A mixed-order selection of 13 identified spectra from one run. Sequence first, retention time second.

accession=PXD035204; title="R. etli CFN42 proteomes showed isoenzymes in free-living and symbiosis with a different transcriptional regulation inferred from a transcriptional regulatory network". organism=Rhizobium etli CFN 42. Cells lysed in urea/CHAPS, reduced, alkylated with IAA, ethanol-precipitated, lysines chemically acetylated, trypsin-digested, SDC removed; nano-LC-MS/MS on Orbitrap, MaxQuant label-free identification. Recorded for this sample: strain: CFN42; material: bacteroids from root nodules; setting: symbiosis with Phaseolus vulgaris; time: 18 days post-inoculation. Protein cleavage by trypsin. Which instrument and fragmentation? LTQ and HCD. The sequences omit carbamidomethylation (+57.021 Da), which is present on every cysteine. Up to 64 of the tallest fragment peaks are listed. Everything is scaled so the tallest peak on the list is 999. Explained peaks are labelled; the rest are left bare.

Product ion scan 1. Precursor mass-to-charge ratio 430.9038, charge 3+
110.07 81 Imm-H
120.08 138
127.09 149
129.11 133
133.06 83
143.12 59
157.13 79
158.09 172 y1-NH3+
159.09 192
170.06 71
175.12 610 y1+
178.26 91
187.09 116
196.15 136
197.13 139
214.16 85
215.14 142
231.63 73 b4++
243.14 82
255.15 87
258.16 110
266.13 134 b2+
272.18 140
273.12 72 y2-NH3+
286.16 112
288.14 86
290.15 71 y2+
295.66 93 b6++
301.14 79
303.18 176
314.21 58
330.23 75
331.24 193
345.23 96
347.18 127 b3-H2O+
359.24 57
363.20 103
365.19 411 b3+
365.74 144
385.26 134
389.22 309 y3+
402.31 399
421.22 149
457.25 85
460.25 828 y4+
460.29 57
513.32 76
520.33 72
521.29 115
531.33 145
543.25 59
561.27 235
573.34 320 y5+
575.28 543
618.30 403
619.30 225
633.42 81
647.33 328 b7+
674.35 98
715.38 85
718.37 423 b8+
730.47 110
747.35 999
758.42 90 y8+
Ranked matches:
  HQVPAGGALAVDR (0.99)
Eluted at 49.3 min

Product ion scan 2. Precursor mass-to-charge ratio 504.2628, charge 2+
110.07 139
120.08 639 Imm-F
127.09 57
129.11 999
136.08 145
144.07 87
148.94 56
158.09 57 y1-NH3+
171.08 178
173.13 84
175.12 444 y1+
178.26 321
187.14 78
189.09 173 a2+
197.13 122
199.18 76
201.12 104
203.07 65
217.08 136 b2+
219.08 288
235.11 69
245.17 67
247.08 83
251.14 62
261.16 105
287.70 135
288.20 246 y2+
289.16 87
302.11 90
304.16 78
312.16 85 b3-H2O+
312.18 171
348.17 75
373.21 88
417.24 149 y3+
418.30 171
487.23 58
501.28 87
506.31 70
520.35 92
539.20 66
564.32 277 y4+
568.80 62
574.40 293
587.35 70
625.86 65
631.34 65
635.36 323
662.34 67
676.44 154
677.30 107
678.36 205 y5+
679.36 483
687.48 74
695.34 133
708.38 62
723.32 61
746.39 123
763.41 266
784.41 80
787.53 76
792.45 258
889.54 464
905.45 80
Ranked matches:
  DTINFEIR (0.99)
Eluted at 108.3 min

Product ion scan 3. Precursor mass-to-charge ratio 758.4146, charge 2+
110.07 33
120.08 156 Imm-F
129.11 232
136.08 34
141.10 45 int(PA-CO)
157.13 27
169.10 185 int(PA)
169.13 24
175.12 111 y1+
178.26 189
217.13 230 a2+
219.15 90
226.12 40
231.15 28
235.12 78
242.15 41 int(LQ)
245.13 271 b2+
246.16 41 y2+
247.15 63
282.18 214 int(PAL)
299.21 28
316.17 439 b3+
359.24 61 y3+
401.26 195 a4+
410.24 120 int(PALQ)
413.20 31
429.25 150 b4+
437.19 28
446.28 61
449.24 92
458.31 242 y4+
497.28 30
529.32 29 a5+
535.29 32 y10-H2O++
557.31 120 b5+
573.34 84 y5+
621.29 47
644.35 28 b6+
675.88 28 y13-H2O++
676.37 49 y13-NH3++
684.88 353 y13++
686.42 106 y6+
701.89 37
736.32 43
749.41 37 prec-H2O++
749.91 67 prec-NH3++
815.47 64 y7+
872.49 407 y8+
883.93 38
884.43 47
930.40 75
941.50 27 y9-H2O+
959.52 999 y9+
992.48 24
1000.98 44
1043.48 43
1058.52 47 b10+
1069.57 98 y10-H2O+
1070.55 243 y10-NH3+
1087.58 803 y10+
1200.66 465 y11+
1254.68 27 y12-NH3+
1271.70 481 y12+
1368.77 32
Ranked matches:
  FPALQSGEIDVLAR (0.99)
Eluted at 146.0 min

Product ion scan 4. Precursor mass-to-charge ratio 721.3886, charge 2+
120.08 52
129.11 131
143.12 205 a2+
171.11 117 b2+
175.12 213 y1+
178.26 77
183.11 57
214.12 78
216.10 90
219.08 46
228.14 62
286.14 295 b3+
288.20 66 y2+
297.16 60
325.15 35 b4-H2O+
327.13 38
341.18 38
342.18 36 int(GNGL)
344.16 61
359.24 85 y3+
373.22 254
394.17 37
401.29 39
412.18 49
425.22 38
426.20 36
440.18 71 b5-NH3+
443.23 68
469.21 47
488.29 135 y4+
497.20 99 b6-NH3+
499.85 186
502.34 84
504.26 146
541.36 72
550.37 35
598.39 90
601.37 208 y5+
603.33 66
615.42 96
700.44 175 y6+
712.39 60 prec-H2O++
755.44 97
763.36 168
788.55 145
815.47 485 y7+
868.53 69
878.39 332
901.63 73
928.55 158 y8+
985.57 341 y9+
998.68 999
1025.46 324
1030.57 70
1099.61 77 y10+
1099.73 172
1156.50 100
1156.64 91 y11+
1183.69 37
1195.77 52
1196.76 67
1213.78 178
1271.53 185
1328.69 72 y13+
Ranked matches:
  LGDGNGLDVIEAIR (0.99)
Probably co-isolated: GIDMFDCVMPTR, charge 2, m/z 721.32; its peaks: y3+ (373.22) | y4+ (504.26) | y5+ (603.33) | y6+ (763.36) | y7+ (878.39) | y8+ (1025.46) | y9+ (1156.50) | y10+ (1271.53)
Eluted at 144.6 min

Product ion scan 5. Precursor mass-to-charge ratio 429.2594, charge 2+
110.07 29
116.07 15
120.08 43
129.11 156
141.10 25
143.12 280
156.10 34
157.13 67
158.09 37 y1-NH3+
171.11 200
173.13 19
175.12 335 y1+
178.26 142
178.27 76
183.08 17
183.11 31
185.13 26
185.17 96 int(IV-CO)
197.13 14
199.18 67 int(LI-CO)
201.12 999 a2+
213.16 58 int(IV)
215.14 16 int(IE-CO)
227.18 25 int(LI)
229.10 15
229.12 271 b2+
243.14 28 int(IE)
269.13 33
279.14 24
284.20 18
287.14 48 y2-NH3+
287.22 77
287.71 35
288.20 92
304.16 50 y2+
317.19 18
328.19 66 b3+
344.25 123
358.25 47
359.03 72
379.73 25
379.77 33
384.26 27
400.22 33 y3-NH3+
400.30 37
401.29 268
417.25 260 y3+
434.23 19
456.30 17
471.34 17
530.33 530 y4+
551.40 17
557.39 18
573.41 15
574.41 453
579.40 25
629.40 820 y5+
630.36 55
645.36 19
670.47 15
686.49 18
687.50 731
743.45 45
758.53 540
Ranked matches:
  DIVLIER (0.95)
Eluted at 99.0 min

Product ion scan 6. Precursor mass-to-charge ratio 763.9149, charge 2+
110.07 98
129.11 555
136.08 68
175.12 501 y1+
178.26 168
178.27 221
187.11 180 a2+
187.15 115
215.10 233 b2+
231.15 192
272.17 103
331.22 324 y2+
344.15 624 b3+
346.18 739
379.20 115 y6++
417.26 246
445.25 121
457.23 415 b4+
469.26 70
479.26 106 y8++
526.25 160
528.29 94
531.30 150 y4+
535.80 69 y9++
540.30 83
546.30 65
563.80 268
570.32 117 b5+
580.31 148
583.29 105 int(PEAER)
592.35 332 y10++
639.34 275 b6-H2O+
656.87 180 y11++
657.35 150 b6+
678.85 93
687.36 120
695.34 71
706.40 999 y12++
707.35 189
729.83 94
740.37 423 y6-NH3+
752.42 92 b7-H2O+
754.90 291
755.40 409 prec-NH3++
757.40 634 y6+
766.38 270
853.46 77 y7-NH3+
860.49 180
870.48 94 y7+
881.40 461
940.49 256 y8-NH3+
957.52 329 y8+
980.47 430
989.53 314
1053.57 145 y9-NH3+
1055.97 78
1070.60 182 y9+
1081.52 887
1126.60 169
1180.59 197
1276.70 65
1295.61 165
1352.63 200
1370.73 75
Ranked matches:
  DVELLSIPEAERR (0.99)
Eluted at 115.8 min

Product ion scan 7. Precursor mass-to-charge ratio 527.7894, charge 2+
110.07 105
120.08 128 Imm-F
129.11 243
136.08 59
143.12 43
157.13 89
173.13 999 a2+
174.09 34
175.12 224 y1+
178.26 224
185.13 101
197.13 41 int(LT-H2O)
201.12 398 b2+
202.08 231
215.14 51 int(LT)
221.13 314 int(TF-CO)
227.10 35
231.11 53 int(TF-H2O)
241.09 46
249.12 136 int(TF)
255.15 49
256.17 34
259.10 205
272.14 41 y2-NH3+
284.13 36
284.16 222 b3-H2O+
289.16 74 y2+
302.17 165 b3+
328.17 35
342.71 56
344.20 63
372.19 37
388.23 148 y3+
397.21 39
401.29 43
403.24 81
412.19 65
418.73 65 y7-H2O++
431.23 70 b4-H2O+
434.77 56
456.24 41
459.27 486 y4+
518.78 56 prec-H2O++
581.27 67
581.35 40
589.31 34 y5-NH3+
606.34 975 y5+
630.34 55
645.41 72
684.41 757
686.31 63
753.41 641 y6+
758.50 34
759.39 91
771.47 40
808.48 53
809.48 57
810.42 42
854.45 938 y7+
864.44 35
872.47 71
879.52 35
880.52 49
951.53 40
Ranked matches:
  SLTFFAVNR (0.99)
Eluted at 120.0 min

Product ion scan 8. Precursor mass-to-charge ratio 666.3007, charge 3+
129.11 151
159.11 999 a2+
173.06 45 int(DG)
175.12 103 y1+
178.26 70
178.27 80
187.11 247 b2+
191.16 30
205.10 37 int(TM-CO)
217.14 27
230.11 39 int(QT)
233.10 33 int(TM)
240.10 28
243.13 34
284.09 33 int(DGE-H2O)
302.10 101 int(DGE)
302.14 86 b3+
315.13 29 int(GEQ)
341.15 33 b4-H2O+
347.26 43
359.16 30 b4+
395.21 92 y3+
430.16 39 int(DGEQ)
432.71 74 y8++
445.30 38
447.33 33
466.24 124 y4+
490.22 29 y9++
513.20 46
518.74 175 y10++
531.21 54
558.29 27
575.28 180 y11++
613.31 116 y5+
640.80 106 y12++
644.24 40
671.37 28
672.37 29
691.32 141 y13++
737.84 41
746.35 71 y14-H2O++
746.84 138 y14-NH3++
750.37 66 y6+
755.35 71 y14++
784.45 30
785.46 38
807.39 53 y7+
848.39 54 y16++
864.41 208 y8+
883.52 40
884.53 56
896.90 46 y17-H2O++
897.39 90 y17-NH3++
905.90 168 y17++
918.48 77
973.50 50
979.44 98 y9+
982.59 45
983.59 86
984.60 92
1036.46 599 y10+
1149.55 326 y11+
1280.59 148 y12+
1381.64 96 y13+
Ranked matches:
  SVDGEQTMLGDGGHFAGYR (0.99)
Eluted at 97.3 min

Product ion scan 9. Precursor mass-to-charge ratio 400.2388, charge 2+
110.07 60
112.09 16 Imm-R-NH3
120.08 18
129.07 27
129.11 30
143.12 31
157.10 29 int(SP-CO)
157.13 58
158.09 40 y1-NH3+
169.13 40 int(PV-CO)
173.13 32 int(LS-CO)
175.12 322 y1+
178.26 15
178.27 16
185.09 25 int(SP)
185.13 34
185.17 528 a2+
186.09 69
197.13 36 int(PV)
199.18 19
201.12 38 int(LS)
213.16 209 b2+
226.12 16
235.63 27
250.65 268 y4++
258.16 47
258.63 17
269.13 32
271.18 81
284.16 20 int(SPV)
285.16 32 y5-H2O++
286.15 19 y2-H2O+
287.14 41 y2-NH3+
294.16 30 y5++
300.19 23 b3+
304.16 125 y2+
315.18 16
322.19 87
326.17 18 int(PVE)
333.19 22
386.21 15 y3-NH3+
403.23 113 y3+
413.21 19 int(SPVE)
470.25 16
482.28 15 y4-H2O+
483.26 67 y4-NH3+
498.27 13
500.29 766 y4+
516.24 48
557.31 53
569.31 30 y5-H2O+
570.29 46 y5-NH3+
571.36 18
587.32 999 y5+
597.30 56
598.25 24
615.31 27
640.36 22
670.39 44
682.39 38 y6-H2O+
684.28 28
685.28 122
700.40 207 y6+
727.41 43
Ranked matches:
  VLSPVER (0.99)
Eluted at 45.1 min

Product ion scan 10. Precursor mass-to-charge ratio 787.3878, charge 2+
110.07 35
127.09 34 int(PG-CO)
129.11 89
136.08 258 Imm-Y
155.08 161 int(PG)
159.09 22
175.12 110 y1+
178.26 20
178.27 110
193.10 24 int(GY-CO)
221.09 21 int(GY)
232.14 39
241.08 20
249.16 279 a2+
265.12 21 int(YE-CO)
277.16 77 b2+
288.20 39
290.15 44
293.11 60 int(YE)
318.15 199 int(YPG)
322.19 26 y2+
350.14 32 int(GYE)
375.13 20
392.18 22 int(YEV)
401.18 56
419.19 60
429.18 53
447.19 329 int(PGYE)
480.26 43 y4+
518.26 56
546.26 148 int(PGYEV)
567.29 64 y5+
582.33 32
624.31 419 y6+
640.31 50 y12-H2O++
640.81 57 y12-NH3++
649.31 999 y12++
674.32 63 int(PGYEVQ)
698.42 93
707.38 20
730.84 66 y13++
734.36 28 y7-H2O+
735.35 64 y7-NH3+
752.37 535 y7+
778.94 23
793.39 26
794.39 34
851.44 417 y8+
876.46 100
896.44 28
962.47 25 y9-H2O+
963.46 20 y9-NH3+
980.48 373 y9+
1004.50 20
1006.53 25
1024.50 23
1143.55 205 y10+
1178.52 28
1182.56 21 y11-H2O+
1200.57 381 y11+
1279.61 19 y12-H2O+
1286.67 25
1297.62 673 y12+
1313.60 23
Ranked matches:
  LYPGYEVQGSGTFR (0.99)
Eluted at 100.7 min

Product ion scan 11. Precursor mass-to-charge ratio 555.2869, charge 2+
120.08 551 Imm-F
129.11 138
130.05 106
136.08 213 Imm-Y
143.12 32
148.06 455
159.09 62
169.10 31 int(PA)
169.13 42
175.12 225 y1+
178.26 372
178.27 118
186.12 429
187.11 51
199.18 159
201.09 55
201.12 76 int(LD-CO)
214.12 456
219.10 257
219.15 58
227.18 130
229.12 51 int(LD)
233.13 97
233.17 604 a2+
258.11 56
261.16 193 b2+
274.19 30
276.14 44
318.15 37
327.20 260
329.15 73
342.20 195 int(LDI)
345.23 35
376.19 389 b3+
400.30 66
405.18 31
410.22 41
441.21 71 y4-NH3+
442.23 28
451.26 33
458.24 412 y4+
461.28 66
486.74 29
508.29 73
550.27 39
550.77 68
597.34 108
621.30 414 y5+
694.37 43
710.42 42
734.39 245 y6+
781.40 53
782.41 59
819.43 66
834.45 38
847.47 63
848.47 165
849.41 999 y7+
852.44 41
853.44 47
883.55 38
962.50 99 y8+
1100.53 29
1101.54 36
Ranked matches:
  FLDIYPADR (0.99)
Probably co-isolated: DVPHSHGVAAAGYVASWYAVR, charge 4, m/z 554.03; its peaks: y2+ (274.19) | y3+ (345.23) | y4+ (508.29) | y5+ (694.37) | y6+ (781.40) | y7+ (852.44)
Eluted at 118.3 min

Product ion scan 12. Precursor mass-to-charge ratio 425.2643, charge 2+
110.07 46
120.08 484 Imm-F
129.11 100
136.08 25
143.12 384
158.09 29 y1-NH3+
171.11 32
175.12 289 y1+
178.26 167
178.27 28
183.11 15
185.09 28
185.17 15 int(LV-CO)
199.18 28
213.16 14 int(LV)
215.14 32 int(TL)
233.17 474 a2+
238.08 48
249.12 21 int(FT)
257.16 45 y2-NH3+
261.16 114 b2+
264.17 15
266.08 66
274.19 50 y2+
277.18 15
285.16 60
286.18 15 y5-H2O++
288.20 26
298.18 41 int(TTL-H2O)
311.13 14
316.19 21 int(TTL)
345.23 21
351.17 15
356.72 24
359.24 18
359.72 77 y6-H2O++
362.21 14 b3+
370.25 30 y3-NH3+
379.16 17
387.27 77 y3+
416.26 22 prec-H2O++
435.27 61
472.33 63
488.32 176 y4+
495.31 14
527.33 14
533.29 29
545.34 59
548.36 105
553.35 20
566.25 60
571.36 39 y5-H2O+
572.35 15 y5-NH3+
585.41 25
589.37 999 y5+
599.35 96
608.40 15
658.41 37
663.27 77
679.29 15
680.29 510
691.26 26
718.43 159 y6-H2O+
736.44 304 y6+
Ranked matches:
  LFTTLVR (0.99)
Eluted at 94.2 min

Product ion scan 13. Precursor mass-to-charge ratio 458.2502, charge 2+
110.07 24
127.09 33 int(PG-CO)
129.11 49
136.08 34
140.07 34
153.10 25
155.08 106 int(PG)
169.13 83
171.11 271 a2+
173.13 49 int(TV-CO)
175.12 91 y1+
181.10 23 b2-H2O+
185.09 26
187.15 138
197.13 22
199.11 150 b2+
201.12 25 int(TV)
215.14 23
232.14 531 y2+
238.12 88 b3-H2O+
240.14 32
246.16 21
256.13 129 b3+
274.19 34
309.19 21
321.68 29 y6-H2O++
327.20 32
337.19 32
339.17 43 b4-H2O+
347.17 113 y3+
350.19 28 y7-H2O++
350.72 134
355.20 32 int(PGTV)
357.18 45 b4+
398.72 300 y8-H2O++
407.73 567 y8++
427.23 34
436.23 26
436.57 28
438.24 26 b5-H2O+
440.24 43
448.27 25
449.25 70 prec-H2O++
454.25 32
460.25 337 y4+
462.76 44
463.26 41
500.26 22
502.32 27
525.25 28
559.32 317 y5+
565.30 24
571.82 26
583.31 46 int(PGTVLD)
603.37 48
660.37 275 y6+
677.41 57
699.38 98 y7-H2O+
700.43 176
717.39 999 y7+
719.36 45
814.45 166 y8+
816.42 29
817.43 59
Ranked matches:
  TPGTVLDGR (0.99)
Eluted at 47.3 min